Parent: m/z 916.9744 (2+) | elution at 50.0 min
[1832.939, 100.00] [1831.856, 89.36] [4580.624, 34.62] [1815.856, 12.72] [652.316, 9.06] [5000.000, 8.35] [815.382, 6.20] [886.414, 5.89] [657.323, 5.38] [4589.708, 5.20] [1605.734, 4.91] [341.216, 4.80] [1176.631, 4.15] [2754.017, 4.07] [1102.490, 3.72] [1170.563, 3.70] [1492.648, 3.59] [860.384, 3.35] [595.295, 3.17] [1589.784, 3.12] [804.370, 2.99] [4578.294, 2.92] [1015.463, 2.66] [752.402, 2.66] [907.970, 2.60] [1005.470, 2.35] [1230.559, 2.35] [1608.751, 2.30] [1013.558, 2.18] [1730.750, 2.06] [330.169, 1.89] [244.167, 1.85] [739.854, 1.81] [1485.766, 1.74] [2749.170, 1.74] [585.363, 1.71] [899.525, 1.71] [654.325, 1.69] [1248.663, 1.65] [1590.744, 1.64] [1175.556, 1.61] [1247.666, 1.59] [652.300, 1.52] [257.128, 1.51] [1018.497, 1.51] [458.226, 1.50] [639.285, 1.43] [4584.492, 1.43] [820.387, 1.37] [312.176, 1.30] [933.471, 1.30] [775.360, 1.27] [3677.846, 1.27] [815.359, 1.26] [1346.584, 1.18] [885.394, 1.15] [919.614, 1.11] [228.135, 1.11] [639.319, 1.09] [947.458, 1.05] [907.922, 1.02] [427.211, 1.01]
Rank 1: DTIQQAYNADKIDIPK
Confidence: probable
Competing matches: none found
Chemical formula: C80H129N21O28 | Theoretical neutral mass: 1831.9316 Da | Precursor mass error: +1.4 ppm | Explained intensity: 37% | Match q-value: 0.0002 | Neutral mass: 1831.934 Da | Stretches of unproven order: D1-I3, D10-K11, I12-I14, P15-K16
Ion assignments:
y2: 244.167
y5: 585.363
y8: 899.525
y9: 1013.558
y10: 1176.631
y11: 1247.666
y13²⁺: 752.402
b3: 330.169
b4: 458.226
b6: 657.323
b7: 820.387
b9: 1005.470
b14: 1589.784
y13-H2O: 1485.766
b6-H2O: 639.319
b10-H2O: 1102.490
p-H2O²⁺: 907.970
p: 1832.939
y11+i: 1248.663
Probable co-eluting peptide: INLFDQSEAYGPADHR/2 at m/z 916.93, with b2 228.135, y2 312.176, y5 595.295, y6 652.316, y7 815.382, y8 886.414, b8 947.458, y9 1015.463, y11 1230.559, y13 1492.648, y14 1605.734

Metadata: The specimen is from Adineta vaga. Conditions of this sample: material: whole animal soluble protein extract. Proteins were cut into peptides with trypsin. Data acquired on timsTOF Pro.